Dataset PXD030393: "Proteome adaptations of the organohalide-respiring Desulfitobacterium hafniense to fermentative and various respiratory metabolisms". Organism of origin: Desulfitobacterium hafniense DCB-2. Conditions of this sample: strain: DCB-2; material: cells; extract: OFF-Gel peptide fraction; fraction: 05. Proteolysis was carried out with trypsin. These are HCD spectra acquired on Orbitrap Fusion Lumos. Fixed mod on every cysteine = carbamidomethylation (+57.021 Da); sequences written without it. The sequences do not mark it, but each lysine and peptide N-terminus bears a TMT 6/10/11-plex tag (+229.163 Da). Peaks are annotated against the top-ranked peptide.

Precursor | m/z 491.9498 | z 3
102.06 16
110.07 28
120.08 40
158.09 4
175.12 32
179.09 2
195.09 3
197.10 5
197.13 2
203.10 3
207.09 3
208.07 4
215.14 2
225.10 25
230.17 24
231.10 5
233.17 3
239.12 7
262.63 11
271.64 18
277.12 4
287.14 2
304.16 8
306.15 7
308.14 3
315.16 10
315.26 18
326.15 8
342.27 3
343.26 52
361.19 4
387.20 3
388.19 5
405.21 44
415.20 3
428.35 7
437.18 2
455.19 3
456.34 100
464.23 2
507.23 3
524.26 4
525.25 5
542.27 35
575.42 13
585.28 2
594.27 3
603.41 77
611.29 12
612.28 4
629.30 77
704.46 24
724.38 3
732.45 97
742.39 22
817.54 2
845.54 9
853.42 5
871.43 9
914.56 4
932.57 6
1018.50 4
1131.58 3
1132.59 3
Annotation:
y1: 175.12
y2: 304.16
y3: 405.21
y4: 542.27
y4++: 271.64
y5: 629.30
y5++: 315.16
y6: 742.39
y7: 871.43
y8: 1018.50
y9: 1131.58
b1: 343.26
b2: 456.34
b3: 603.41
b4: 732.45
b5: 845.54
b6: 932.57
y1-NH3: 158.09
y2-NH3: 287.14
y3-H2O: 387.20
y3-NH3: 388.19
y4-H2O: 524.26
y4-NH3: 525.25
y4-H2O++: 262.63
y5-H2O: 611.29
y5-NH3: 612.28
y5-H2O++: 306.15
y6-H2O: 724.38
y7-H2O: 853.42
b6-H2O: 914.56
a1: 315.26
a2: 428.35
a3: 575.42
a4: 704.46
a5: 817.54
internal-SH-CO: 197.10
internal-TE-CO: 203.10
internal-SH-H2O: 207.09
internal-SH: 225.10
internal-TE: 231.10
internal-HT: 239.12
internal-FE: 277.12
internal-SHT-H2O: 308.14
internal-SHT: 326.15
internal-SHTE: 455.19
E immonium: 102.06
H immonium: 110.07
F immonium: 120.08
cleaved tag: 230.17
y9 iso1: 1132.59
Proposed sequence: ILFEISHTER [confident, 99%]
PTMs: only the fixed ones; Molecular formula: C64[13C]4H109N16[15N]O19; Matched intensity: 96%; Bonds covered: 9 of 9; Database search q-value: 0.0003; Source protein: Plasmid stabilization system (Dhaf_3697, B8FR26); Location: 57-66; Measured neutral mass: 1472.828 Da; Order not fixed by the main ion series: none